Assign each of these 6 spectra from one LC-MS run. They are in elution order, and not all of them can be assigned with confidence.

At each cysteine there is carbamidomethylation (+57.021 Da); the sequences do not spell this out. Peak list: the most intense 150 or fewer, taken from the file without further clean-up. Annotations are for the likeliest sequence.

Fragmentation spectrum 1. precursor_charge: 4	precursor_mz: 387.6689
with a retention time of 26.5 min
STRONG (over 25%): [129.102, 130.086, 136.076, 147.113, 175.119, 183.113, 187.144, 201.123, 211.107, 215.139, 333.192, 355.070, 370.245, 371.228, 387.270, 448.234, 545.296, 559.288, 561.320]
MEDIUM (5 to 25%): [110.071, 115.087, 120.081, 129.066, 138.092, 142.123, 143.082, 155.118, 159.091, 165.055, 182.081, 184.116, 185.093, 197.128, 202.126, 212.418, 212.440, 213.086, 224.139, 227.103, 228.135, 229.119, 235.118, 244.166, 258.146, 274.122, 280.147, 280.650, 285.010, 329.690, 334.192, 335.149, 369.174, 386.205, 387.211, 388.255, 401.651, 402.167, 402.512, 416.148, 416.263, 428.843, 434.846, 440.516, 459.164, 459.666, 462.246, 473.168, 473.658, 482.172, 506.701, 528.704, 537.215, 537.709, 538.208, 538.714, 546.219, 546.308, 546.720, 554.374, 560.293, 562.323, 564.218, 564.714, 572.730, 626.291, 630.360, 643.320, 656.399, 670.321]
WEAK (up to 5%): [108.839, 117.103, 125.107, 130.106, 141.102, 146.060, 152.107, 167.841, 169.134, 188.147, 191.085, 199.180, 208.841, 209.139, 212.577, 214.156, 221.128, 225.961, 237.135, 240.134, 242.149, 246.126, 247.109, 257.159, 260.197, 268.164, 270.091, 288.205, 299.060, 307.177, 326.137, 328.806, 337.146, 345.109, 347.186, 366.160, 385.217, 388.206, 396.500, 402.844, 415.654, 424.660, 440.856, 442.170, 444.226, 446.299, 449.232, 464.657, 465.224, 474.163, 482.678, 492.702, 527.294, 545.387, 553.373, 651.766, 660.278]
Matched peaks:
m/z 147.113: y1
m/z 138.092: y2++
m/z 424.660: y6++
m/z 482.172: y7++
m/z 546.219: y8++
m/z 660.278: y10++
m/z 440.516: y10+++
m/z 229.119: b2
m/z 129.102: y1-H2O
m/z 130.086: y1-NH3
m/z 257.159: y2-H2O
m/z 258.146: y2-NH3
m/z 385.217: y3-H2O
m/z 415.654: y6-H2O++
m/z 416.148: y6-NH3++
m/z 473.168: y7-H2O++
m/z 473.658: y7-NH3++
m/z 537.215: y8-H2O++
m/z 537.709: y8-NH3++
m/z 651.766: y10-NH3++
m/z 211.107: b2-H2O
m/z 326.137: b3-H2O
m/z 506.701: b8-H2O++
m/z 564.218: b9-H2O++
m/z 201.123: a2
m/z 136.076: imm(Y)
m/z 130.106: y1-H2O isotope
m/z 202.126: a2 isotope
m/z 474.163: y7-NH3++ isotope
m/z 482.678: y7++ isotope
m/z 538.208: y8-NH3++ isotope
m/z 538.714: y8-NH3++ 2nd isotope
m/z 546.720: y8++ isotope
Matches:
1) EVDLKDYEDQQK with a calcium ion in place of two protons (+37.947 Da); the site is not settled, probability 0.40
2) anything else, probability 0.60

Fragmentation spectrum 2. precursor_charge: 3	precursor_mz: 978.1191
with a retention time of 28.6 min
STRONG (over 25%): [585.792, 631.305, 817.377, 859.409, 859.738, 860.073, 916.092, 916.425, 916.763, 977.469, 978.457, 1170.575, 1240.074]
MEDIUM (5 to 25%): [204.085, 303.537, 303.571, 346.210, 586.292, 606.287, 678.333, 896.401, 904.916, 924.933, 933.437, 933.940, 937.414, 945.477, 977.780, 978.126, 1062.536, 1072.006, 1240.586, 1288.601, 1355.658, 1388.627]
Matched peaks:
m/z 346.210: y4
m/z 631.305: y7
m/z 817.377: y9
m/z 1170.575: y13
m/z 585.792: y13++
m/z 1355.658: y15
m/z 678.333: y15++
m/z 933.437: y21++
m/z 1240.074: y28++
m/z 1288.601: y29++
m/z 916.092: y31+++
m/z 586.292: y13++ isotope
m/z 916.425: y31+++ isotope
m/z 916.763: y31+++ 2nd isotope
m/z 933.940: y21++ isotope
m/z 1240.586: y28++ isotope
Matches:
1) GEP(+15.99)GPP(+15.99)GPAGFAGPP(+15.99)GADGQPGAKGEP(+15.99)GDAGAK, probability 0.35
2) anything else, probability 0.65

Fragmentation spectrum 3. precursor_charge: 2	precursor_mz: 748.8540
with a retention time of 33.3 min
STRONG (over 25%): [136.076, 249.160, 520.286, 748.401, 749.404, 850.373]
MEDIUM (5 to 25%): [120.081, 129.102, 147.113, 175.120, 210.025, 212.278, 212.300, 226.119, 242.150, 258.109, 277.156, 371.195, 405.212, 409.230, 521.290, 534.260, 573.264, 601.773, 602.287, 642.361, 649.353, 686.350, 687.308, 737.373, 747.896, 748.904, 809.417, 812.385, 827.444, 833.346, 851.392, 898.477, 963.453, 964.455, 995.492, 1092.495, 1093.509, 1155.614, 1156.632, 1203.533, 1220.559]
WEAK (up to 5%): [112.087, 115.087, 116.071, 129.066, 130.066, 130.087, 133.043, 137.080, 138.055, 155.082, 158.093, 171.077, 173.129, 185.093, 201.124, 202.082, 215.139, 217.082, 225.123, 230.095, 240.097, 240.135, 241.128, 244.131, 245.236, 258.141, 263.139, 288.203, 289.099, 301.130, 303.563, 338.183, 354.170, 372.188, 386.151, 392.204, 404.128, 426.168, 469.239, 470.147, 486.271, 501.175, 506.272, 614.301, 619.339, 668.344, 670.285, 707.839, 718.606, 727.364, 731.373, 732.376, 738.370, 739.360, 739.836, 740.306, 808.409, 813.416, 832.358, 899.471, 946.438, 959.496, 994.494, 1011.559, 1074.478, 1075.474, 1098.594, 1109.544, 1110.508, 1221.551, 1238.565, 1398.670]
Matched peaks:
m/z 147.113: y1
m/z 258.141: y2
m/z 372.188: y3
m/z 573.264: y5
m/z 687.308: y6
m/z 850.373: y7
m/z 963.453: y8
m/z 1092.495: y9
m/z 1220.559: y10
m/z 277.156: b2
m/z 405.212: b3
m/z 534.260: b4
m/z 129.102: y1-H2O
m/z 130.087: y1-NH3
m/z 240.135: y2-H2O
m/z 670.285: y6-NH3
m/z 832.358: y7-H2O
m/z 833.346: y7-NH3
m/z 946.438: y8-NH3
m/z 1074.478: y9-H2O
m/z 1203.533: y10-NH3
m/z 601.773: y10-H2O++
m/z 249.160: a2
m/z 202.082: internal-NS
m/z 240.097: internal-QE-H2O
m/z 242.150: internal-LQ
m/z 258.109: internal-QE
m/z 371.195: internal-LQE
m/z 136.076: imm(Y)
m/z 137.080: imm(Y) isotope
m/z 964.455: y8 isotope
m/z 1075.474: y9-H2O isotope
Matches:
1) YLQEIYNSNNQ(-17.03)K, probability 0.65
2) YLQEIYNSNN(-17.03)QK, probability 0.10
3) anything else, probability 0.25

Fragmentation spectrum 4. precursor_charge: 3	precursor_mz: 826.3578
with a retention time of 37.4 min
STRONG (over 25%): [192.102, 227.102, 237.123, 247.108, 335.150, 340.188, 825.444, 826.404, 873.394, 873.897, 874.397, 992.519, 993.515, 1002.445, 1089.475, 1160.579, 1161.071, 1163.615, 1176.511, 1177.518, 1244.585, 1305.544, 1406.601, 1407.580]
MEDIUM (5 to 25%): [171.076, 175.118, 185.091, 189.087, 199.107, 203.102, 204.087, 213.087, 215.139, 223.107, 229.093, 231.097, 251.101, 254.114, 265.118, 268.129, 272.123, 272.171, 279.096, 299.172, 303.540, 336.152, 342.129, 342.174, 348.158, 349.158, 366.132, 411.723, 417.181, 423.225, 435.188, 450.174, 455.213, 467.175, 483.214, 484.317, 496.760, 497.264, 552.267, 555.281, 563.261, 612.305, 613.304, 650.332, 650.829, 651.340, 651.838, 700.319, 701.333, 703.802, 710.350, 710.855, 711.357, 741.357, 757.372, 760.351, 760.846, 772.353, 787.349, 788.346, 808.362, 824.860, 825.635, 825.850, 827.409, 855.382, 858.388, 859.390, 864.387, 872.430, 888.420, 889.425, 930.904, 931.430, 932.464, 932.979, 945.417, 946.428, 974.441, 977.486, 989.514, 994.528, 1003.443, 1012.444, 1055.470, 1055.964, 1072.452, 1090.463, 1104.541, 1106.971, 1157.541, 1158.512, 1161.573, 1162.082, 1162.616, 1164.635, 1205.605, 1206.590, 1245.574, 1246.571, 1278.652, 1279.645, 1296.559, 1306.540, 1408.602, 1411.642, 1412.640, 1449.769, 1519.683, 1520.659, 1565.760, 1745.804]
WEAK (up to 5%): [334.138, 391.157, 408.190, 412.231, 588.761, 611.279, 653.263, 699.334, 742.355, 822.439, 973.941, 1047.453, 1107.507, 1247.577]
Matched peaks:
m/z 175.118: y1
m/z 700.319: y11-H2O++
Matches:
1) ACNSSSPALDGCELLCCGRGHR, probability 0.25
2) YFFN(+0.98)LSSMTCEKFFSGGCHR via the M+1 peak, probability 0.15
3) anything else, probability 0.60

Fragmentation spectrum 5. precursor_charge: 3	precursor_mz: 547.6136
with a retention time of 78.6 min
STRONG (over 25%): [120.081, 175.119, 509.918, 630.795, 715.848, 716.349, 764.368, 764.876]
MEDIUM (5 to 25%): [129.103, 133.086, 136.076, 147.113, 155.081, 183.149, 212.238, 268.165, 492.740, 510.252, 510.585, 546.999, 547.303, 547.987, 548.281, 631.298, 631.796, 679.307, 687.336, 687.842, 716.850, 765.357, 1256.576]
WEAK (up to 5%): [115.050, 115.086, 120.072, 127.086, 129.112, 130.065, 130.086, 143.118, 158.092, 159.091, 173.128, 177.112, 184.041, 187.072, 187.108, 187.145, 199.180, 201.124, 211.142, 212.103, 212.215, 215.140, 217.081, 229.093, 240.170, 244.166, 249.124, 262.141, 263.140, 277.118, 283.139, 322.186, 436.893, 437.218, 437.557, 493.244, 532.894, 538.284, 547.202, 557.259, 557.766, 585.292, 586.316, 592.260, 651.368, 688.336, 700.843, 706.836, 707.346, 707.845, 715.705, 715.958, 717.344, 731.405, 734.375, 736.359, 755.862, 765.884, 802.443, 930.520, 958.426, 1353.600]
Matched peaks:
m/z 175.119: y1
m/z 592.260: y5
m/z 679.307: y6
m/z 557.259: y10++
m/z 630.795: y11++
m/z 687.336: y12++
m/z 715.848: y13++
m/z 764.368: y14++
m/z 509.918: y14+++
m/z 211.142: b2
m/z 268.165: b3
m/z 158.092: y1-NH3
m/z 706.836: y13-H2O++
m/z 755.862: y14-NH3++
m/z 183.149: a2
m/z 240.170: a3
m/z 127.086: internal-PG-CO
m/z 155.081: internal-PG
m/z 173.128: internal-IS-CO
m/z 201.124: internal-IS
m/z 120.081: imm(F)
m/z 129.112: imm(R)
m/z 510.252: y14+++ isotope
m/z 510.585: y14+++ 2nd isotope
m/z 557.766: y10++ isotope
m/z 631.298: y11++ isotope
m/z 631.796: y11++ 2nd isotope
m/z 687.842: y12++ isotope
m/z 716.349: y13++ isotope
m/z 716.850: y13++ 2nd isotope
m/z 764.876: y14++ isotope
Matches:
1) IPGIFELGISSQSDR + a sodium ion in place of a proton (+21.982 Da) (site open), probability 0.90
Species: Homo sapiens

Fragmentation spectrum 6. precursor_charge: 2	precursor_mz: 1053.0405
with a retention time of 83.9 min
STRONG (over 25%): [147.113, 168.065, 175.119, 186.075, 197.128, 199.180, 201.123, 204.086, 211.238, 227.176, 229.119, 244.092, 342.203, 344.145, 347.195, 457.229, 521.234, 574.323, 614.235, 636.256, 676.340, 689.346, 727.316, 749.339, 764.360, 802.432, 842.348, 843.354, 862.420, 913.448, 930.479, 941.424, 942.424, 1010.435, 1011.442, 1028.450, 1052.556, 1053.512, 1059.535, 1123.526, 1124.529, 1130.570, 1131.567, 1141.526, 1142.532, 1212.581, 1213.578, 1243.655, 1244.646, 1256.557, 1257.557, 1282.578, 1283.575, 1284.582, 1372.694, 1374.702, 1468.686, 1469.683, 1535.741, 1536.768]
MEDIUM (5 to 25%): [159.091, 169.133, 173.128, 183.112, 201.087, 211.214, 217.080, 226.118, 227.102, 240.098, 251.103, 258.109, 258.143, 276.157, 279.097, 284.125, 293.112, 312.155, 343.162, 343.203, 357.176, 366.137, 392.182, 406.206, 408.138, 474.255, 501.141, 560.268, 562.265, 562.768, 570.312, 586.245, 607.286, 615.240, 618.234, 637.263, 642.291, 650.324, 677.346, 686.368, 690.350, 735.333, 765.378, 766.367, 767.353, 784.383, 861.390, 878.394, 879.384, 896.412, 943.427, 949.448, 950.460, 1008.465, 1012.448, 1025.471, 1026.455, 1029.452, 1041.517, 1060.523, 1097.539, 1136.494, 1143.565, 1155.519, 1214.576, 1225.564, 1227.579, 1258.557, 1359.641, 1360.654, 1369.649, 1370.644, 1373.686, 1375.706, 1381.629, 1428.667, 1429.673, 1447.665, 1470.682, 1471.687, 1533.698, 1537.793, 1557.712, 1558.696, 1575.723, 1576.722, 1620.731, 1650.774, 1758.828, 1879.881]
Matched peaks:
m/z 147.113: y1
m/z 276.157: y2
m/z 347.195: y3
m/z 574.323: y5
m/z 689.346: y6
m/z 802.432: y7
m/z 930.479: y8
m/z 1059.535: y9
m/z 1130.570: y10
m/z 1243.655: y11
m/z 1372.694: y12
m/z 1535.741: y13
m/z 1650.774: y14
m/z 227.176: b2
m/z 342.203: b3
m/z 570.312: b5
m/z 862.420: b7
m/z 258.143: y2-H2O
m/z 1041.517: y9-H2O
m/z 199.180: a2
m/z 343.162: internal-LDN
m/z 344.145: internal-DLD
m/z 357.176: internal-QLD
m/z 392.182: internal-LDY
m/z 408.138: internal-DYE
m/z 457.229: internal-LDLD
m/z 690.350: y6 isotope
m/z 1131.567: y10 isotope
m/z 1373.686: y12 isotope
Matches:
1) LLDLDYELAEQLDNIAEK, probability 0.99
Theoretical neutral mass: 2104.0576 Da
Species: Homo sapiens

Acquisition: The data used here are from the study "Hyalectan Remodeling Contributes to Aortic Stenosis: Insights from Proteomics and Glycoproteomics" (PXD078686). The sample comes from Homo sapiens. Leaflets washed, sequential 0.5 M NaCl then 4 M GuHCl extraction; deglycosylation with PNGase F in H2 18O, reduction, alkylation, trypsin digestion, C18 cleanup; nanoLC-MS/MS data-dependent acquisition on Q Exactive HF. Recorded for this sample: material: aortic valve leaflet; extract: 4 M guanidine hydrochloride extract (core matrisome), deglycosylated. Proteolytic enzyme: trypsin. Acquisition details: instrument Q Exactive HF, fragmentation HCD.